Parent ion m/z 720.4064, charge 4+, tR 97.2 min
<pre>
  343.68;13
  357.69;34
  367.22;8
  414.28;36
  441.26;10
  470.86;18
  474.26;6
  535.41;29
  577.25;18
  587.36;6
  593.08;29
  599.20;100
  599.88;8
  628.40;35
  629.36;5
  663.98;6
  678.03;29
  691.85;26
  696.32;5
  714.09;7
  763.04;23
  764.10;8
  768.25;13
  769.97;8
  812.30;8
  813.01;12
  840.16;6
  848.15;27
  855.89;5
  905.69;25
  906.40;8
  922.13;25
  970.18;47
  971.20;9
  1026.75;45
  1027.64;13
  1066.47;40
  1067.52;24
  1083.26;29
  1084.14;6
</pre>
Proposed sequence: (tmt)-HPLHLLEDAVTK(tmt)PELRPC(cam)PTP - secure, 99%
Calculated mass: 2877.5941 Da
Precursor error: +0.8 ppm
Cleavages seen: 13 of 20
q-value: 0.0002
From protein: Agrin (AGRN, O00468)
Measured neutral mass: 2877.596 Da
Stretches of unproven order: P2-L3, T11-K12, P13-P17, P19-T20
Fragment annotation: 357.69 [b4++]; 367.22 [b1+]; 414.28 [b5++]; 470.86 [b6++]; 474.26 [y4+]; 535.41 [b7++]; 577.25 [b3+]; 593.08 [b8++]; 628.40 [b9++]; 678.03 [b10++]; 696.32 [b4-H2O+]; 763.04 [y11++]; 768.25 [y18+++]; 812.30 [y12++]; 848.15 [y13++]; 855.89 [b18+++]; 905.69 [y14++]; 922.13 [b20+++]; 970.18 [y15++]; 1026.75 [y16++]; 1066.47 [y9+]; 1067.52 [y9+ iso1]; 1083.26 [y17++]

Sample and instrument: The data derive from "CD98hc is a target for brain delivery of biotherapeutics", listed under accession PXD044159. The sample was sourced from Homo sapiens. Proteolysis was carried out with trypsin. MS instrument: Orbitrap Fusion | fragmentation: CID. Fragment tolerance: 0.5 m/z.